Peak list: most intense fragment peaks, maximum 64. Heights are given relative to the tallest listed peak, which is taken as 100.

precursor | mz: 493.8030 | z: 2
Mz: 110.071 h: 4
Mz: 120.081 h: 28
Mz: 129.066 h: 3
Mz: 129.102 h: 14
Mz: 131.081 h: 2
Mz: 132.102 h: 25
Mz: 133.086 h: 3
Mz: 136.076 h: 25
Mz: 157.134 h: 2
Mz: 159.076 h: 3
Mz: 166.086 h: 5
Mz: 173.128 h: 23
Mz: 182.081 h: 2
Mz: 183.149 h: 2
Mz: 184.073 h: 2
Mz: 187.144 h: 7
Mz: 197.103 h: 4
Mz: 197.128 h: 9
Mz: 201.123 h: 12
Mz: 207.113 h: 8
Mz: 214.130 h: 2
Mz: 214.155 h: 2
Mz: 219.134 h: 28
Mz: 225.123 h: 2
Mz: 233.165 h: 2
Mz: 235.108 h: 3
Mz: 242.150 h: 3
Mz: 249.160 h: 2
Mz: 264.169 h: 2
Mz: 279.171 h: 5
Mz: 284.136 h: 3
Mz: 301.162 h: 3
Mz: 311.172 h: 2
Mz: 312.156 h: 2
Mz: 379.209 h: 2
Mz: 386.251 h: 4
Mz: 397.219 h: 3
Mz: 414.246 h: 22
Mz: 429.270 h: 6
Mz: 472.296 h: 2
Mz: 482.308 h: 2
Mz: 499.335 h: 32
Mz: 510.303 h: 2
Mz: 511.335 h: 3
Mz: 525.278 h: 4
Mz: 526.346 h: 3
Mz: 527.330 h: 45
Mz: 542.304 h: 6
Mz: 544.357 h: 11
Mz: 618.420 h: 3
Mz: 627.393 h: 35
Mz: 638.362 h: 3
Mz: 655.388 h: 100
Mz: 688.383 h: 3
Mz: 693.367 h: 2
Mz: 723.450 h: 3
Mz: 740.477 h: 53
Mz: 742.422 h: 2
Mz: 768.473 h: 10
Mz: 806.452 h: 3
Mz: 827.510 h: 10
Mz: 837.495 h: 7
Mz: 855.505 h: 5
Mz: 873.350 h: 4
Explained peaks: y1 132.102, y2 219.134, b2 214.130, b3 301.162, b4 414.246, b5 527.330, b5++ 264.169, b6 655.388, b7 768.473, b8 855.505, y2-H2O 201.123, b2-NH3 197.103, b3-NH3 284.136, b4-NH3 397.219, b5-NH3 510.303, b6-NH3 638.362, b8-H2O 837.495, a4 386.251, a5 499.335, a6 627.393, a7 740.477, a8 827.510, internal IQ-CO 214.155, internal IQ 242.150
Proposed peptide: GRSLIQISI
Confidence: almost certain, 99%
Calculated monoisotopic mass: 985.5920 Da
Share of listed intensity explained: 65%
Cleavages seen: 7 of 8
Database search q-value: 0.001
Source protein: Phosphatidylinositol 3,4,5-trisphosphate-dependent Rac exchanger 1 protein (PREX1, Q8TCU6)
Observed mass: 985.591 Da

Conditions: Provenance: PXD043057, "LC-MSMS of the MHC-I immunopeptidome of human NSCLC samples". organism=Homo sapiens. Undigested sample; no protease applied. The data come from orbitrap.